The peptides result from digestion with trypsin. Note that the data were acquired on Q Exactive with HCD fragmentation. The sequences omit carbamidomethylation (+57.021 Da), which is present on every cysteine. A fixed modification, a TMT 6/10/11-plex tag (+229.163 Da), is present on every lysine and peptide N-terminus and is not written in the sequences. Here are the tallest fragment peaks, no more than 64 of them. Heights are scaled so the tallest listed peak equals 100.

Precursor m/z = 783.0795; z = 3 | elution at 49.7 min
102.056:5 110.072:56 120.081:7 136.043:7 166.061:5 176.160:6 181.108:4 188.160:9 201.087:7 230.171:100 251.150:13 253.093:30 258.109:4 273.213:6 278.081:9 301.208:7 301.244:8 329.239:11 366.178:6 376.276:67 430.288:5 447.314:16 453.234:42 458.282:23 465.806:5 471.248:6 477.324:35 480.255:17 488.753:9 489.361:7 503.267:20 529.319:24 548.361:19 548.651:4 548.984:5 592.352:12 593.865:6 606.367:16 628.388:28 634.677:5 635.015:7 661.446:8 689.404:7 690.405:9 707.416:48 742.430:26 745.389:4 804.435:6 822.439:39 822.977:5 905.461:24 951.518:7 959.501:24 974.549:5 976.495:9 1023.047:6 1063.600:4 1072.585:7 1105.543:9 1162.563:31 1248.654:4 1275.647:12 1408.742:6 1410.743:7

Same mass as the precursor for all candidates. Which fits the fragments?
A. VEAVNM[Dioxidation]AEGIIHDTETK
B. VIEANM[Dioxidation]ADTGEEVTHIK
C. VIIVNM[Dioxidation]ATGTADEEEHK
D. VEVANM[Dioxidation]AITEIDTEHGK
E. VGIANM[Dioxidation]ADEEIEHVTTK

A. Matched b and y ions stand at 18 for A, 4 for B, 2 for C, 7 for D and 4 for E.

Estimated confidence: highly likely
Ion assignments: 102.056 immonium E | 110.072 immonium H | 201.087 internal EA | 230.171 whole tag | 251.150 internal IH | 253.093 internal HD | 258.109 internal AEG | 278.081 internal NM[Dioxidation] | 301.244 a1 | 329.239 b1 | 366.178 internal IHD | 376.276 y1 | 430.288 a2 | 458.282 b2 | 471.248 y6-H2O++ | 477.324 y2 | 480.255 y6++ | 529.319 b3 | 606.367 y3 | 628.388 b4 | 689.404 y4-H2O | 707.416 y4 | 742.430 b5 | 804.435 y5-H2O | 822.439 y5 | 905.461 b6 | 959.501 y6 | 976.495 b7 | 1072.585 y7 | 1105.543 b8 | 1162.563 b9 | 1275.647 b10